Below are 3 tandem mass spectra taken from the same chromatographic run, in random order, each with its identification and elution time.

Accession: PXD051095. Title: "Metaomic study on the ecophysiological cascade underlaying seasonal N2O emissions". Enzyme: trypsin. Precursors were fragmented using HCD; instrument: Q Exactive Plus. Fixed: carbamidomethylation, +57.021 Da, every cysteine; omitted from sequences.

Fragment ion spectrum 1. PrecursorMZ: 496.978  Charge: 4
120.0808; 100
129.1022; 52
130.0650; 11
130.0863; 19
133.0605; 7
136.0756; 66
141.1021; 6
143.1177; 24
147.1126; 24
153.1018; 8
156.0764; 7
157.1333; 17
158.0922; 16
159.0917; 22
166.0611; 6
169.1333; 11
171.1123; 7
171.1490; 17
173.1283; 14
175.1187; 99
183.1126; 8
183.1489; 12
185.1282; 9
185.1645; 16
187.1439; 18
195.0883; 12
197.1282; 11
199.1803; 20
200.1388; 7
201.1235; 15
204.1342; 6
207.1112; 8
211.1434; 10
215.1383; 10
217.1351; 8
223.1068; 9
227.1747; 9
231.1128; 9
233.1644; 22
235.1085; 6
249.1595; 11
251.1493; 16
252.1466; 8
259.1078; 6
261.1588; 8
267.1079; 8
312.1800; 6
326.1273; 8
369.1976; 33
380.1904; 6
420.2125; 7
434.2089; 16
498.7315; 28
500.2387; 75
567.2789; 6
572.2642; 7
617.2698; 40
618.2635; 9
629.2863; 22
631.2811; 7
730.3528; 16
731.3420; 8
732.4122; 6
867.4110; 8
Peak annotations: y1 +R at 175.1187, y2 +H at 312.1800, y3 +G at 369.1976, y4 +M at 500.2387, y5 +M at 631.2811, b5 at 617.2698, b6 +L at 730.3528, b7 +H at 867.4110, b7++ at 434.2089, b8++ +E at 498.7315, b9++ +F at 572.2642, b10++ +N at 629.2863, y1-NH3 at 158.0922, internal-GH at 195.0883, internal-LH at 251.1493, internal-HE at 267.1079, internal-MGH at 326.1273, internal-LHE at 380.1904, imm. F at 120.0808
Peptide candidates:
1. MRVDDLHEFNPMMGHR [confident, 99%]
Retention time: 54.4 min

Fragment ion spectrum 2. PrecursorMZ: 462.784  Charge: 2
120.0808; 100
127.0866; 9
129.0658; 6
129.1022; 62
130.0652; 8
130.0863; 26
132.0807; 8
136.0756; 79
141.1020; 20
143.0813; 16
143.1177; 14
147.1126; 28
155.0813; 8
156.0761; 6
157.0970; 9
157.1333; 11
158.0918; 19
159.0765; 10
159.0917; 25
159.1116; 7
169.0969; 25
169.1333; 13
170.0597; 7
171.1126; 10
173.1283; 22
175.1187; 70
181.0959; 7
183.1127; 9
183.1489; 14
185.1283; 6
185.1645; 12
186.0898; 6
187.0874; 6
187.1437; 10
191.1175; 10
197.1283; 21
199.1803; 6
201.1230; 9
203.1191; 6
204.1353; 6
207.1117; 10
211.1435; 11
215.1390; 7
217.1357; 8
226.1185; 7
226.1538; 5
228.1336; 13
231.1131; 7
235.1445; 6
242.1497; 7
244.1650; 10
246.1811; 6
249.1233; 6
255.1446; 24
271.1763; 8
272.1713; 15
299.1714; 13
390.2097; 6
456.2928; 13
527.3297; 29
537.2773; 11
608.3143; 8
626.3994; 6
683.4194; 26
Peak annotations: y1 +R at 175.1187, y2 +P at 272.1713, y4 +AL at 456.2928, y5 +A at 527.3297, y6 +V at 626.3994, y7 +G at 683.4194, b2 +AA at 143.0813, b3 +V at 242.1497, b4 +G at 299.1714, y1-NH3 at 158.0918, y2-NH3 at 255.1446, a4 at 271.1763, internal-AVG at 228.1336
Peptide candidates:
1. AAVGVAALPR [confident, 99%]
Retention time: 30.3 min

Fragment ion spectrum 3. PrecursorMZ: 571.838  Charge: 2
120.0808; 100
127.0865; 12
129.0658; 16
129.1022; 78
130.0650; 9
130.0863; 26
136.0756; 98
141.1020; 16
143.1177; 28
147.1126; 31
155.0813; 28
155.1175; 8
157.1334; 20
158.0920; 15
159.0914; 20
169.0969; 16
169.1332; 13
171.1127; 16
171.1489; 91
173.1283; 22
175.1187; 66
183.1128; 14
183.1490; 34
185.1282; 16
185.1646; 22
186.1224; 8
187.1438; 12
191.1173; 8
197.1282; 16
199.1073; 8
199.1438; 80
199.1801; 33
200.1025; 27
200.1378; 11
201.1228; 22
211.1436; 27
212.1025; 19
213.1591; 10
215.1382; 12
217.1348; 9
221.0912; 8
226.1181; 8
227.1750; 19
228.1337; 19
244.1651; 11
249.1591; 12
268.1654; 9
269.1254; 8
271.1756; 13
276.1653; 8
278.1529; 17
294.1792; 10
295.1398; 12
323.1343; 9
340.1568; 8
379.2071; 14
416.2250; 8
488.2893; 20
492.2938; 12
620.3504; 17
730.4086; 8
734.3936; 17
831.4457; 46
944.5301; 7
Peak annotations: y1 +R at 175.1187, y3 +GF at 379.2071, y4 +I at 492.2938, y6 +GA at 620.3504, y7 +N at 734.3936, y8 +P at 831.4457, y8++ at 416.2250, y9 +L at 944.5301, b2 +VV at 199.1438, y1-NH3 at 158.0920, a2 at 171.1489, internal-PNG at 269.1254, imm. F at 120.0808
Peptide candidates:
1. VVLPNGAIGFR [confident, 99%]
Retention time: 59.7 min